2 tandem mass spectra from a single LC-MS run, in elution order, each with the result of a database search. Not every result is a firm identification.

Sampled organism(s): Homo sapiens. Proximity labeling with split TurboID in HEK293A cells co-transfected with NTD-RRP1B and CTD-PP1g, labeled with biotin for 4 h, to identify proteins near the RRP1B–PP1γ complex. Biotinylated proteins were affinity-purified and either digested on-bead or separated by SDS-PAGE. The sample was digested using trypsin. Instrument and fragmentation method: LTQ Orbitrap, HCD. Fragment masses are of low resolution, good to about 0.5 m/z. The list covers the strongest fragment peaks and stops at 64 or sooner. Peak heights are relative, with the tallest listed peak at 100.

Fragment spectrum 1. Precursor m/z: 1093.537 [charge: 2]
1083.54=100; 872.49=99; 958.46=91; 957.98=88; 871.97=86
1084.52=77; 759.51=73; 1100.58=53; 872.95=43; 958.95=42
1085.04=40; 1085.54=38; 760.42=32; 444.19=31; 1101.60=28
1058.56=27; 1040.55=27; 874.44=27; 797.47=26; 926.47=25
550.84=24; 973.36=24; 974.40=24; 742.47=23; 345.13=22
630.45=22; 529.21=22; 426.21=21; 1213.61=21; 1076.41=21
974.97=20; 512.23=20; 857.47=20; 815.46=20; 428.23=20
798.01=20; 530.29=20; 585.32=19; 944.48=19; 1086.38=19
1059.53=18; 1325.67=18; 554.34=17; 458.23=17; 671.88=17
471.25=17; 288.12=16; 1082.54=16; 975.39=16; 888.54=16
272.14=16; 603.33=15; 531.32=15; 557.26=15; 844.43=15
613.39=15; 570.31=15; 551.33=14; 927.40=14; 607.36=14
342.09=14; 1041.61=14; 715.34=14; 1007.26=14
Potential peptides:
1. VGDGDLSAEEIPEN[Deamidated]EVSLRR (0.98)
Peak assignments: 531.32 -> y4+, 630.45 -> y5+, 759.51 -> y6+, 874.44 -> y7+, 1100.58 -> y9+, 1213.61 -> y10+, 607.36 -> y10++, 671.88 -> y11++, 815.46 -> y14++, 871.97 -> y15++, 958.46 -> y17++, 272.14 -> b3+, 444.19 -> b5+, 557.26 -> b6+, 715.34 -> b8+, 844.43 -> b9+, 973.36 -> b10+, 613.39 -> y5-NH3+, 857.47 -> y7-NH3+, 1082.54 -> y9-H2O+, 1083.54 -> y9-NH3+, 1325.67 -> y11-NH3+, 529.21 -> a6+, 426.21 -> b5-H2O+ or y3-H2O+, 760.42 -> y6+ isotope, 1101.60 -> y9+ isotope

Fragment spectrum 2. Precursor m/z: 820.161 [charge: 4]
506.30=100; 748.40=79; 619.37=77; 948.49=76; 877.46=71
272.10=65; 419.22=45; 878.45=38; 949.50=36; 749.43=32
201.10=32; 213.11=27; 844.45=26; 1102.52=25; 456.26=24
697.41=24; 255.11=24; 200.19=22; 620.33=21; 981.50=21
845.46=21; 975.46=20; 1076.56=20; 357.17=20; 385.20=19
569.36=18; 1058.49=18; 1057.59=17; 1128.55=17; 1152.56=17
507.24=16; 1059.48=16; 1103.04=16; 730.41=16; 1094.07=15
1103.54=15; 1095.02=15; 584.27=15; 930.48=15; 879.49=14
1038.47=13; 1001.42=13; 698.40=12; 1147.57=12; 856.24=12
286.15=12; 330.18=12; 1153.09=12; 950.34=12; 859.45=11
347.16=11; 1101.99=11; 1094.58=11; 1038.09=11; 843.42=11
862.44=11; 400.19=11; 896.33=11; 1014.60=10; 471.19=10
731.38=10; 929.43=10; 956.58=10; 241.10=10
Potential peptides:
1. IVGDLAQFMVQN[Deamidated]GLSRAEAEAQAEELSFPR (0.70)
2. IVGDLAQFMVQNGLSR[Deamidated]AEAEAQAEELSFPR (0.15)
The fragments leave the site open.
Peak assignments for the first candidate: 272.10 -> y2+, 419.22 -> y3+, 506.30 -> y4+, 619.37 -> y5+, 748.40 -> y6+, 877.46 -> y7+, 948.49 -> y8+, 1076.56 -> y9+, 1147.57 -> y10+, 1038.47 -> y19++, 1102.52 -> y20++, 1152.56 -> y21++, 213.11 -> b2+, 385.20 -> b4+, 569.36 -> b6+, 697.41 -> b7+, 844.45 -> b8+, 975.46 -> b9+, 1001.42 -> b19++, 255.11 -> y2-NH3+, 730.41 -> y6-H2O+, 859.45 -> y7-H2O+, 930.48 -> y8-H2O+, 1058.49 -> y9-H2O+, 357.17 -> a4+, 507.24 -> y4+ isotope, 620.33 -> y5+ isotope, 698.40 -> b7+ isotope, 749.43 -> y6+ isotope, 878.45 -> y7+ isotope, 949.50 -> y8+ isotope